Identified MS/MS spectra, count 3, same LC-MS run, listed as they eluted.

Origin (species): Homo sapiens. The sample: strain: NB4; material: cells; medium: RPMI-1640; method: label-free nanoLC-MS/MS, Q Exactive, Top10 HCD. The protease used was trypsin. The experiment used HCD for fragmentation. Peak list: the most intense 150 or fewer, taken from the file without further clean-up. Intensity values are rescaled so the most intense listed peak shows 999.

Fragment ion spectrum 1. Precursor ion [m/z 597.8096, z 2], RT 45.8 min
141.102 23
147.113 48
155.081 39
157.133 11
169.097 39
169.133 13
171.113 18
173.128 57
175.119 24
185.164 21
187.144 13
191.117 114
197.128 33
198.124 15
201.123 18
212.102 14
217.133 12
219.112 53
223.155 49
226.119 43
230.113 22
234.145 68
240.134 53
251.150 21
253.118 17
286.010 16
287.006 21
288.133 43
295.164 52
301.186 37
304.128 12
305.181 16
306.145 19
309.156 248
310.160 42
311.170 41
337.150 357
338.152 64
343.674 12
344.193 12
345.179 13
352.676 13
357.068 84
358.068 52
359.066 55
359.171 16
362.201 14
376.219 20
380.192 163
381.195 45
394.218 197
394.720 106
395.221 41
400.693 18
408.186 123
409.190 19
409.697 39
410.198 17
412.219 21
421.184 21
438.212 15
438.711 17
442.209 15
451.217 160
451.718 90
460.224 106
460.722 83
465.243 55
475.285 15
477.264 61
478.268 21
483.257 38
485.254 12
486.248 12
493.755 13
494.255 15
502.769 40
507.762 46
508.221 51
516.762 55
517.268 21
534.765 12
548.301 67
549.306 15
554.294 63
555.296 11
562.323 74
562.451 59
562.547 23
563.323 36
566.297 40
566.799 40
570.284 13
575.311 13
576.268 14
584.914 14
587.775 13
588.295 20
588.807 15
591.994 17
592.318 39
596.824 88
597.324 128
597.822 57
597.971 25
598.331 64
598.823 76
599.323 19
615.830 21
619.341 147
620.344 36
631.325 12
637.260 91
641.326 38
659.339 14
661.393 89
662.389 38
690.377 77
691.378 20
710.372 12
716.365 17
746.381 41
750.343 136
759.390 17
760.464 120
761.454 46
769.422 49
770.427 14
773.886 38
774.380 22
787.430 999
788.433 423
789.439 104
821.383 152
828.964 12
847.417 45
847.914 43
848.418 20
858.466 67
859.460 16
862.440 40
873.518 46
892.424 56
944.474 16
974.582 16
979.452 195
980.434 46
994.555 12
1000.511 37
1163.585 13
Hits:
  (-17.03)-QAGPAPAAATAASK: very strong
Mods: cyclisation to pyroglutamate on the N-terminus; Mass error: +0.5 ppm; Precursor neutral mass: 1193.605 Da
Annotation: 787.430: y9+, 788.433: y9+ isotope, 337.150: b4+, 309.156: a4+, 394.218: y9++, 380.192: a5+, 619.341: y7+, 408.186: b5+, 394.720: y9++ isotope, 789.439: y9+ 2nd isotope, 690.377: y8+, 234.145: y2+, 548.301: y6+, 858.466: y10+, 338.152: b4+ isotope, 477.264: y5+, 240.134: internal APA, 769.422: y9-H2O+, 147.113: y1+, 381.195: a5+ isotope, 226.119: internal AGP, 310.160: a4+ isotope, 311.170: internal APAA, 395.221: y9++ 2nd isotope, 155.081: a2+, 483.257: internal PAAATA, 620.344: y7+ isotope, 230.113: internal AAS, 478.268: y5+ isotope, 412.219: internal PAAAT, 691.378: y8+ isotope, 376.219: y4+, 409.190: b5+ isotope, 305.181: y3+, 588.807: precursor-H2O++, 549.306: y6+ isotope, 212.102: a3+, 770.427: y9-H2O+ isotope

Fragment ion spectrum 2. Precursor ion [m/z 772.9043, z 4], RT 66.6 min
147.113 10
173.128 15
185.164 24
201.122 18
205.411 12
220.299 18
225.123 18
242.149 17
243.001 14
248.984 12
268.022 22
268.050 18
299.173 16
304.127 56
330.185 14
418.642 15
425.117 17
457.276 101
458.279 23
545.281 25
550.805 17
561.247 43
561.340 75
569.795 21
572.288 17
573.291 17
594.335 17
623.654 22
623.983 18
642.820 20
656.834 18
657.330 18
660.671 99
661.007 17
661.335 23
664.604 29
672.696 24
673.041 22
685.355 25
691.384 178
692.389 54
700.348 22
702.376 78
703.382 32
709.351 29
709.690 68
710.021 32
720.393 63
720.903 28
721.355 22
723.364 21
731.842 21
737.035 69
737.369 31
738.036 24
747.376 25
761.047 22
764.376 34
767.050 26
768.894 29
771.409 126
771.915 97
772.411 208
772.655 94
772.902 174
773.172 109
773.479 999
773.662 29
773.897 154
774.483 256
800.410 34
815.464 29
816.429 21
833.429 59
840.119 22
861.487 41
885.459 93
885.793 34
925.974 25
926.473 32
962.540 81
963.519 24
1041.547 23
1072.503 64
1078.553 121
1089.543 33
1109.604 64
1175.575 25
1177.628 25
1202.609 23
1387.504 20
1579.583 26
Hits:
  ASYIHLQGSDLRPQFHQFTAVPHPNVK picked at isotope +1: strong
Mods: none; Precursor neutral mass: 3087.588 Da (M+1 peak)
Annotation: 691.384: y6+, 772.902: precursor++++ isotope, 457.276: y4+, 772.655: precursor++++, 962.540: y9+, 709.690: b18+++ isotope, 1072.503: b10+, 1109.604: y10+, 304.127: b3-H2O+, 692.389: y6+ isotope, 861.487: y8+, 926.473: b16++ isotope, 710.021: b18+++ 2nd isotope, 709.351: b18+++, 545.281: internal PHPNV, 925.974: b16++, 685.355: b6+, 672.696: y17+++, 458.279: y4+ isotope, 816.429: y14-H2O++, 572.288: b5+, 573.291: b5+ isotope, 594.335: y5+, 299.173: internal LQG, 147.113: y1+

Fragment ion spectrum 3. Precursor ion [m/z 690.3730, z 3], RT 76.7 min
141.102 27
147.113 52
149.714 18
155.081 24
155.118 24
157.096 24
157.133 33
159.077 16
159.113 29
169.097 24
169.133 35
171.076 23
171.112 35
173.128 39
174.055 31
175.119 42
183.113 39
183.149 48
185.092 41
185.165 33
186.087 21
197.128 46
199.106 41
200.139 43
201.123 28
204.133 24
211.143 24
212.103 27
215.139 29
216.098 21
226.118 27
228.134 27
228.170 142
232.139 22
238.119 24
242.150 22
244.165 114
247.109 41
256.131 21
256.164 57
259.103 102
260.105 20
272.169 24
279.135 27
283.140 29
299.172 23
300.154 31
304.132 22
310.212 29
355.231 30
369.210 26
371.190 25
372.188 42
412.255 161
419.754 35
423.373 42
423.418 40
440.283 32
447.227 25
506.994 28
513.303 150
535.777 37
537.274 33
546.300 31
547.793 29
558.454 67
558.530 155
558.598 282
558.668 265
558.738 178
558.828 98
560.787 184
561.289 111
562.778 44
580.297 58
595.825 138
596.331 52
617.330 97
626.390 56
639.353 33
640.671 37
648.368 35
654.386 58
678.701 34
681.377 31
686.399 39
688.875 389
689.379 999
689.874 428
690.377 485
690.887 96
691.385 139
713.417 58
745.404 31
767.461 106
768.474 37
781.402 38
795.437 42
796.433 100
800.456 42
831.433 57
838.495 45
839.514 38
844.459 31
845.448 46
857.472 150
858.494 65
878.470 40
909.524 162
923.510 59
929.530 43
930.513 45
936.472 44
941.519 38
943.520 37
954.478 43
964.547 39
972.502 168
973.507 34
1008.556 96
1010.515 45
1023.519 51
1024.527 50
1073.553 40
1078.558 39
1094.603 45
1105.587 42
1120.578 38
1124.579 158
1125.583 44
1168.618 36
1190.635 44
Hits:
  LPVSSLGLAASTN(+0.98)GSSITPAPK: very strong
Mods: deamidation on N13; Mass error: -3.9 ppm; Precursor neutral mass: 2068.097 Da
Annotation: 690.377: precursor+++, 972.502: y10+, 909.524: b10+, 412.255: y4+, 513.303: y5+, 857.472: y9+, 244.165: y2+, 767.461: b8+, 654.386: b7+, 713.417: y7+, 256.164: internal LAA, 626.390: y6+, 147.113: y1+, 183.149: a2+, 838.495: b9+, 954.478: y10-H2O+, 800.456: y8+, 1073.553: y11+, 973.507: y10+ isotope, 537.274: y11++, 355.231: internal LGLA, 310.212: b3+, 371.190: internal PVSS, 211.143: b2+, 242.150: internal GLA